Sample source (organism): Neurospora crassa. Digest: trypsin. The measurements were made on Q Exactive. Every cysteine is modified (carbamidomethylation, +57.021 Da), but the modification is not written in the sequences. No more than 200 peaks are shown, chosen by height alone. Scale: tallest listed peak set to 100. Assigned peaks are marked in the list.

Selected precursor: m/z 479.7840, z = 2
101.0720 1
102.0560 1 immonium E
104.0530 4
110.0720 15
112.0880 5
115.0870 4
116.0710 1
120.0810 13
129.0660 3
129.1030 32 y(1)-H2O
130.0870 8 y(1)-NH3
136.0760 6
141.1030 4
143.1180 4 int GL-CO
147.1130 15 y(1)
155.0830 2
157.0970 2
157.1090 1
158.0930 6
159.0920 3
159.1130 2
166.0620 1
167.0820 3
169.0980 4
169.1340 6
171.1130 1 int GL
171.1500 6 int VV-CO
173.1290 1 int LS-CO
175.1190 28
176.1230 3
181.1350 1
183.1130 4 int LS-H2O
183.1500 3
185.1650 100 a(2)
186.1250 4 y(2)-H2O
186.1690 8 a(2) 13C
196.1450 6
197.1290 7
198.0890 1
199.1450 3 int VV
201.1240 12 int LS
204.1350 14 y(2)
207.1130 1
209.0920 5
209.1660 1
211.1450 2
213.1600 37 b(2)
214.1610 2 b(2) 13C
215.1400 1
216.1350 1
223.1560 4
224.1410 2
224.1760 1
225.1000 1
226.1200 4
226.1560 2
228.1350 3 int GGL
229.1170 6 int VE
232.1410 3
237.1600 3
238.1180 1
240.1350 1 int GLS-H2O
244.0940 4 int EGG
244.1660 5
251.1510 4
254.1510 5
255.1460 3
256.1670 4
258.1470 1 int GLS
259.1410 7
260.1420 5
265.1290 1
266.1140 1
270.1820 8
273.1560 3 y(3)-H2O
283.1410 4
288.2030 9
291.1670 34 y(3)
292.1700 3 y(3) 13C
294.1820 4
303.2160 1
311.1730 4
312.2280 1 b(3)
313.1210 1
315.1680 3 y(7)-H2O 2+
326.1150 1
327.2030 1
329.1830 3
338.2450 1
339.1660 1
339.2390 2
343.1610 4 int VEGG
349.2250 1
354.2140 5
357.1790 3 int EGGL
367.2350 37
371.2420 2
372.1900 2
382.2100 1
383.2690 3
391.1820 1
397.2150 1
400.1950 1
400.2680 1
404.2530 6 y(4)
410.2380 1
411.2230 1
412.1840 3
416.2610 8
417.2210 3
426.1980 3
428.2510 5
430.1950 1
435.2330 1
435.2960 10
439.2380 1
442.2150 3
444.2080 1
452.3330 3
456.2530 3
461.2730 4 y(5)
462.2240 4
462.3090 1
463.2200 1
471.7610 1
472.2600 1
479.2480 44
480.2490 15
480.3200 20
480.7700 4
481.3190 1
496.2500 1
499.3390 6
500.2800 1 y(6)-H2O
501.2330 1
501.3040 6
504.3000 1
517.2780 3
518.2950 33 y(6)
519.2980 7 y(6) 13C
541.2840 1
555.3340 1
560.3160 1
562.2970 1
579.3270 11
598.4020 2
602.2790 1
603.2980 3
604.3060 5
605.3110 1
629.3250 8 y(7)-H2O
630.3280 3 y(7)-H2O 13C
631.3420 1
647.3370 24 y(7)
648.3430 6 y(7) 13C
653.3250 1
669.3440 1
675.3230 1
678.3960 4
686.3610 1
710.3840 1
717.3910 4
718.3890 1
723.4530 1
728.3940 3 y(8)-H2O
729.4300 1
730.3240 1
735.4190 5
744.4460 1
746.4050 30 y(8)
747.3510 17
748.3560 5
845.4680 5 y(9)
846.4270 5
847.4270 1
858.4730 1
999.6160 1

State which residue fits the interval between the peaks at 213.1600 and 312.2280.
The difference is 99.0680, which corresponds to valine (V), residue mass 99.0684.

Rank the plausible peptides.
LVVEGGLSGK - 99%

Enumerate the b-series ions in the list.
b2 and b3.

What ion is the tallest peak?
The m/z 185.1650 peak is a(2), meaning the first 2 residues (LV), charge 1+, minus CO.

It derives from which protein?
Iron-sulfur cluster biosynthesis protein Isd11 (NCU02007, Q7SFM5), residues 86 to 95.